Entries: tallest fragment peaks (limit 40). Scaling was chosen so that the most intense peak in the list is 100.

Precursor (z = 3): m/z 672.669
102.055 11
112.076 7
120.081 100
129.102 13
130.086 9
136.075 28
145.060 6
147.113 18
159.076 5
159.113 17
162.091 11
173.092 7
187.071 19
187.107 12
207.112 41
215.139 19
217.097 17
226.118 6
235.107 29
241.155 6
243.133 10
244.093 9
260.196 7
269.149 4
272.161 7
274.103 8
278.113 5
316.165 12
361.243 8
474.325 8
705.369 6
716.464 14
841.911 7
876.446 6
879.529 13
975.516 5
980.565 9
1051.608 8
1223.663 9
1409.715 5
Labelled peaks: y1 at 147.113, y2 at 260.196, y3 at 361.243, y4 at 474.325, y6 at 716.464, y7 at 879.529, y8 at 980.565, y9 at 1051.608, y11 at 1223.663, y13 at 1409.715, y13^2+ at 705.369, y16^2+ at 841.911, b2 at 235.107, y1-18 at 129.102, y1-17 at 130.086, b2-18 at 217.097, b3-18 at 316.165, a2 at 207.112, int. SG at 145.060, int. GE-28 at 159.076, int. SV-28 at 159.113, int. AT at 173.092, int. GE at 187.071, int. SV at 187.107, int. LT at 215.139, int. GEG at 244.093, int. SGE at 274.103, imm(E) at 102.055, imm(F) at 120.081, imm(Y) at 136.075
Sequence: FSVSGEGEGDATYGK[Carbamidomethyl]LTLK
ID confidence: 75%

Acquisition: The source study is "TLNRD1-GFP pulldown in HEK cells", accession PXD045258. Derived from Homo sapiens. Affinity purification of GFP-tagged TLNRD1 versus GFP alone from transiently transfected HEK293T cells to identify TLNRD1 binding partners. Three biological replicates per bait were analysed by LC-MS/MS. The sample: strain: HEK293T; material: cell lysate; genotype: transient expression of GFP; treatment: GFP bait (control); medium: DMEM with 10% fetal bovine serum; extract: GFP-Trap pulldown. The digesting enzyme was trypsin. The instrument in this experiment was Orbitrap Fusion Lumos; ions were fragmented by HCD.